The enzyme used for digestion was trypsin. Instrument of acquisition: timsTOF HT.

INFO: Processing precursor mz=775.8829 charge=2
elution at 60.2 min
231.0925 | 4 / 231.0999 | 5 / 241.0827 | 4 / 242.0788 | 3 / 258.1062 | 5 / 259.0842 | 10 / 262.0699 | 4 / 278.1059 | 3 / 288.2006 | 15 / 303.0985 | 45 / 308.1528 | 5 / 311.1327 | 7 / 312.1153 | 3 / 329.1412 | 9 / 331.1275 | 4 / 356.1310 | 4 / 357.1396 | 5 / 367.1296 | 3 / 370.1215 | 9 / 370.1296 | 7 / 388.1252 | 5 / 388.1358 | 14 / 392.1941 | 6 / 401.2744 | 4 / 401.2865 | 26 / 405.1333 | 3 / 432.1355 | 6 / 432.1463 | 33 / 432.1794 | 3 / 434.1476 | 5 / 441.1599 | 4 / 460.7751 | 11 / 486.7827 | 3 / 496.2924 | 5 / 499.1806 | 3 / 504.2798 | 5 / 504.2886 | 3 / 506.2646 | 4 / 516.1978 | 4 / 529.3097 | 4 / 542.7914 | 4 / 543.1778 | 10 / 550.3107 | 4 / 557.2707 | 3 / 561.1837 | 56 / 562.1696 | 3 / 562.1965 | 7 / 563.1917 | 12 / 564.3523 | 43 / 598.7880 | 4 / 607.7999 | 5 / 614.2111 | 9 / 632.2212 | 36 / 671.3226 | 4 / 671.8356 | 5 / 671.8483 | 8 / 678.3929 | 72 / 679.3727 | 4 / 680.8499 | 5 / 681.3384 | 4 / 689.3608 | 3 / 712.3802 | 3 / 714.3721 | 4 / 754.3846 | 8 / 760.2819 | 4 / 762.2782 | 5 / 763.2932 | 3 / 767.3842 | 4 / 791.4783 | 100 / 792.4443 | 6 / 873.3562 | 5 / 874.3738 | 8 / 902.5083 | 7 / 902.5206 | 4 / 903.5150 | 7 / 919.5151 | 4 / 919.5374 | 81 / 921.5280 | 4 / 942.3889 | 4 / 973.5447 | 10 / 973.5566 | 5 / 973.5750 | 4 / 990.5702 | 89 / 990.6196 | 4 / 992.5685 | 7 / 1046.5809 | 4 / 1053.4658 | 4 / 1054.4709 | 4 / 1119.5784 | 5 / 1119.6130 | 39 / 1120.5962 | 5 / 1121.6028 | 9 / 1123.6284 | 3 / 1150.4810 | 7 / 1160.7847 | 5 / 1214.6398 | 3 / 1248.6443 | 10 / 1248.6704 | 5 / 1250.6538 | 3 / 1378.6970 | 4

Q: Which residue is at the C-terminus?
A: R (arginine).

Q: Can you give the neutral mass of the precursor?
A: Mass (neutral) 1549.751 Da, computed as (m/z − 1.00728) × 2.

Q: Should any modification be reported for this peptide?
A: Yes. Modification(s): acetylation on the N-terminus.

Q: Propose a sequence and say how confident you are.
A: (ac)-MEEEAQLNYLLR
Match confidence: 99%
Runners-up: none close

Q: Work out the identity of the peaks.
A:
288.2006: y2
401.2865: y3
564.3523: y4
678.3929: y5
791.4783: y6
919.5374: y7
990.5702: y8
1119.6130: y9
1248.6704: y10
689.3608: y11 2+
303.0985: b2
432.1463: b3
561.1837: b4
632.2212: b5
760.2819: b6
873.3562: b7
1150.4810: b9
902.5083: y7-NH3
973.5447: y8-NH3
680.8499: y11-NH3 2+
543.1778: b4-H2O
614.2111: b5-H2O
370.1215: int. EEE-H2O
388.1358: int. EEE
504.2798: int. LNYL
903.5150: y7-NH3 isotope

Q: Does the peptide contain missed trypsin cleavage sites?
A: Zero.